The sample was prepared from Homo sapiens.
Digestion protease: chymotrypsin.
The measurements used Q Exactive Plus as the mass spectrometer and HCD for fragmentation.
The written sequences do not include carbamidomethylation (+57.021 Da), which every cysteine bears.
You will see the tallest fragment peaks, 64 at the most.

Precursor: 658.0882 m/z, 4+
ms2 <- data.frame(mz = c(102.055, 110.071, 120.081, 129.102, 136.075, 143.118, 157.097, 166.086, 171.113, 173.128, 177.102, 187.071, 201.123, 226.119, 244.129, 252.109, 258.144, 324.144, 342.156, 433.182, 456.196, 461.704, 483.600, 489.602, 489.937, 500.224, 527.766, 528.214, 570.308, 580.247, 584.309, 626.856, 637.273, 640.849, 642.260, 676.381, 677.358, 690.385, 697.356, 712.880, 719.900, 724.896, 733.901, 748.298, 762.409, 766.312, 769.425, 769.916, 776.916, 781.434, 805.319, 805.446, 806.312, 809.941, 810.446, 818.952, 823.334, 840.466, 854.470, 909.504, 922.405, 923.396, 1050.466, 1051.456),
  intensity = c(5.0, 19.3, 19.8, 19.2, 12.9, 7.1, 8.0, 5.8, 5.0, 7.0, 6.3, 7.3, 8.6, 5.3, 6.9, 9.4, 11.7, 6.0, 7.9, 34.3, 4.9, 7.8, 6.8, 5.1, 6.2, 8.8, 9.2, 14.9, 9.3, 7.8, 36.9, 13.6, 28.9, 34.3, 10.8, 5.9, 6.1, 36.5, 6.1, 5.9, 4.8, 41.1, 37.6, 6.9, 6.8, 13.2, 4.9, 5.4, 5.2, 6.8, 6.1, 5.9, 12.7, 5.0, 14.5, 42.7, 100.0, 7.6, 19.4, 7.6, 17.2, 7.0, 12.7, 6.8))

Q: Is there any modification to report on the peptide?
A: No.

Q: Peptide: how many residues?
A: A total of 24 residues.

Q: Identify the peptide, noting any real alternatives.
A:
1. DKNISPRENILVSLGAVGEGFHNY (confidence 0.99)

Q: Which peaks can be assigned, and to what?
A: 102.055 imm. E, 110.071 imm. H, 120.081 imm. F, 129.102 internal VG-CO, 136.075 imm. Y, 143.118 internal LG-CO, 157.097 internal VG, 171.113 internal LG, 173.128 internal IS-CO, 187.071 internal GE, 201.123 internal IS, 226.119 b2-H2O, 244.129 b2, 252.109 internal HN, 258.144 internal SLG, 342.156 internal GFH, 433.182 y3, 456.196 internal GFHN, 461.704 y8++, 489.602 b13+++, 489.937 b13+++ M+1, 527.766 b9++, 580.247 y4, 584.309 b10++, 637.273 y5, 640.849 b11++, 690.385 b12++, 724.896 b13-H2O++, 733.901 b13++, 748.298 y6-H2O, 766.312 y6, 781.434 b14-H2O++, 805.319 y7-H2O, 806.312 y7-NH3, 809.941 b15-H2O++, 810.446 b15-NH3++, 818.952 b15++, 823.334 y7, 854.470 b16++, 922.405 y8, 1050.466 y10